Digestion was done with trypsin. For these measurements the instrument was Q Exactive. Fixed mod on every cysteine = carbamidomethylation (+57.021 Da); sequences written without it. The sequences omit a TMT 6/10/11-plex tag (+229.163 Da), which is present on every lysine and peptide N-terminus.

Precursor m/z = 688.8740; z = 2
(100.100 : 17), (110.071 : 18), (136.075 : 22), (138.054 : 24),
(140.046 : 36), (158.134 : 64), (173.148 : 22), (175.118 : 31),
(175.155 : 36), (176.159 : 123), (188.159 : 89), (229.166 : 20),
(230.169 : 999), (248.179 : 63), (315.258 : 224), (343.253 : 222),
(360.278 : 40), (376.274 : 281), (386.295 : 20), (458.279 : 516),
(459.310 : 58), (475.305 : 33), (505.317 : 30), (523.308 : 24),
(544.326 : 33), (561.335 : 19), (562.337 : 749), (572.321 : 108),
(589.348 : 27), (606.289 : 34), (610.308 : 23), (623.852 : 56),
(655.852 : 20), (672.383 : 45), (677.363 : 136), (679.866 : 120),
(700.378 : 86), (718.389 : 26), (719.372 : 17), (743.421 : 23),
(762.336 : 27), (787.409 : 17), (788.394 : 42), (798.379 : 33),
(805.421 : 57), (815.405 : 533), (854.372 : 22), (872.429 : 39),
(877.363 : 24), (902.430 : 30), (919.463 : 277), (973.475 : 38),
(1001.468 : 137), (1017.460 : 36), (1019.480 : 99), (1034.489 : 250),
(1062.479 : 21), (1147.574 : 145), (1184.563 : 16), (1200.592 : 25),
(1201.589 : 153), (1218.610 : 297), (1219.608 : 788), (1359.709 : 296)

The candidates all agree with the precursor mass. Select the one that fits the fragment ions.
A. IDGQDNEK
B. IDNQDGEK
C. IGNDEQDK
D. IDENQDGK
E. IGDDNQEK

IDNQDGEK, choice B. Matches among the b and y ions: 8 for A, 14 for B, 4 for C, 6 for D and 6 for E.

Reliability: firm
Peak identities:
  230.169 whole tag
  315.258 a1
  343.253 b1
  376.274 y1
  458.279 b2
  505.317 y2
  544.326 a3
  562.337 y3
  572.321 b3
  672.383 a4
  677.363 y4
  679.866 parent-H2O++
  700.378 b4
  787.409 y5-H2O
  788.394 y5-NH3
  798.379 b5-NH3
  805.421 y5
  815.405 b5
  872.429 b6
  902.430 y6-NH3
  919.463 y6
  973.475 a7
  1001.468 b7
  1017.460 y7-NH3
  1034.489 y7